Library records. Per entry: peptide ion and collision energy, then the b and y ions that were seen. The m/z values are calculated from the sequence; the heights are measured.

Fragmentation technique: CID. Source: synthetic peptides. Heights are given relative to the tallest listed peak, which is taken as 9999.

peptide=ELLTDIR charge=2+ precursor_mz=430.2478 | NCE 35
175.119 2043 <y1>
243.134 1005 <b2>
252.642 41 <y4 2+>
288.203 4431 <y2>
309.184 5371 <y5 2+>
356.218 501 <b3>
365.727 137 <y6 2+>
403.230 7851 <y3>
457.266 142 <b4>
504.278 9999 <y4>
572.293 1092 <b5>
617.362 3044 <y5>
685.377 89 <b6>
730.446 70 <y6>

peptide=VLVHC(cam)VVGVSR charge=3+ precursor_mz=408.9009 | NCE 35
131.579 2 <y2 2+>
175.119 113 <y1>
181.113 79 <y3 2+>
209.624 364 <y4 2+>
213.160 1466 <b2>
225.147 7 <b4 2+>
259.158 657 <y5 2+>
262.151 891 <y2>
305.163 120 <b5 2+>
308.692 23 <y6 2+>
312.228 64 <b3>
361.219 753 <y3>
388.708 261 <y7 2+>
404.231 7 <b7 2+>
418.241 9999 <y4>
432.742 655 <b8 2+>
449.287 119 <b4>
482.276 269 <b9 2+>
517.309 2478 <y5>
563.313 1404 <y10 2+>
609.318 296 <b5>
616.378 82 <y6>
708.386 3427 <b6>
776.408 246 <y7>
807.455 344 <b7>
864.476 161 <b8>
913.467 2 <y8>
963.544 1 <b9>

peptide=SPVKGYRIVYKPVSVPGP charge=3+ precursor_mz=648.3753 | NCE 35
185.092 6 <b2>
235.142 5 <b5 2+>
270.145 1579 <y3>
284.160 130 <b3>
369.213 62 <y4>
394.724 77 <b7 2+>
412.255 178 <b4>
451.266 36 <b8 2+>
456.245 37 <y5>
469.277 48 <b5>
472.266 42 <y9 2+>
500.801 167 <b9 2+>
521.800 68 <y10 2+>
555.314 72 <y6>
578.342 64 <y11 2+>
632.340 238 <b6>
656.393 8 <y12 2+>
694.906 40 <b12 2+>
744.440 246 <b13 2+>
766.435 583 <y14 2+>
780.461 38 <y8>
787.956 116 <b14 2+>
788.441 116 <b7>
830.483 518 <y15 2+>
837.490 9999 <b15 2+>
880.017 253 <y16 2+>
886.017 89 <b16 2+>
901.525 70 <b8>
914.528 900 <b17 2+>
943.525 29 <y9>
1000.594 227 <b9>
1042.593 48 <y10>
1155.677 7 <y11>
1163.657 228 <b10>
1291.752 15 <b11>